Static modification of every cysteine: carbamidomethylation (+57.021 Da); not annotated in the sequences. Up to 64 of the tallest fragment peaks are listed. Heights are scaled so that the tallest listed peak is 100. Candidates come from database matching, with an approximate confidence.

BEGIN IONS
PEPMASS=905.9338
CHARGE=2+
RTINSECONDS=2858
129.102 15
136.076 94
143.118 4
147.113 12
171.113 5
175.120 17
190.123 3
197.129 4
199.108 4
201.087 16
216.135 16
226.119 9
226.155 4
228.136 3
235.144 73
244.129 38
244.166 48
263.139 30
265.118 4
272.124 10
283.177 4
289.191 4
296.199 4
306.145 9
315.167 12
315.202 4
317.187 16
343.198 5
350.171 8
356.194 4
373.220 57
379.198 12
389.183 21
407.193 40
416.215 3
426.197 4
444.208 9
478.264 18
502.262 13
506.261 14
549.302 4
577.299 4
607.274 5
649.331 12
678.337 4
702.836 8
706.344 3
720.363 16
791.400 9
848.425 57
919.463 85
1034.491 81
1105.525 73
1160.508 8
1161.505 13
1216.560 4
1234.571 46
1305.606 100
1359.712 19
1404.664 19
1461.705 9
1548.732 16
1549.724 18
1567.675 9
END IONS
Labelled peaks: {"175.120": "y1", "373.220": "y3", "502.262": "y4", "649.331": "y5", "720.363": "y6", "791.400": "y7", "848.425": "y8", "919.463": "y9", "1034.491": "y10", "1105.525": "y11", "1234.571": "y12", "1305.606": "y13", "1404.664": "y14", "702.836": "y14^2", "1461.705": "y15", "1548.732": "y16", "263.139": "b2", "350.171": "b3", "407.193": "b4", "506.261": "b5", "577.299": "b6", "706.344": "b7", "356.194": "y3-NH3", "1216.560": "y12-H2O", "389.183": "b4-H2O", "235.144": "a2", "379.198": "a4", "478.264": "a5", "549.302": "a6", "143.118": "VA-CO internal", "171.113": "VA internal", "199.108": "PT internal", "201.087": "AE internal", "226.119": "VSG-H2O internal", "228.136": "GVA internal", "244.129": "VSG internal", "272.124": "AEA internal", "315.167": "SGVA internal", "343.198": "VSGV internal", "136.076": "Y immonium", "1549.724": "y16 M+1"}
Proposed peptide: YVSGVAEADAGAAFEPTR, probability 99%
Chemical formula: C79H119N21O28; Precursor error: -0.2 ppm; Backbone bonds with an ion: 15 of 17; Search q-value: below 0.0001; From protein: Acyl-CoA synthetase (BHS09_04900, A0AAE6FWQ9); Location: 163-180

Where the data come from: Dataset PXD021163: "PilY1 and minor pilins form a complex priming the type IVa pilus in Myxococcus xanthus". The sample was prepared from Myxococcus xanthus DK 1622. Sample details: strain: DK1622 derivative. The proteins had been digested by trypsin. Source instrument: Q Exactive.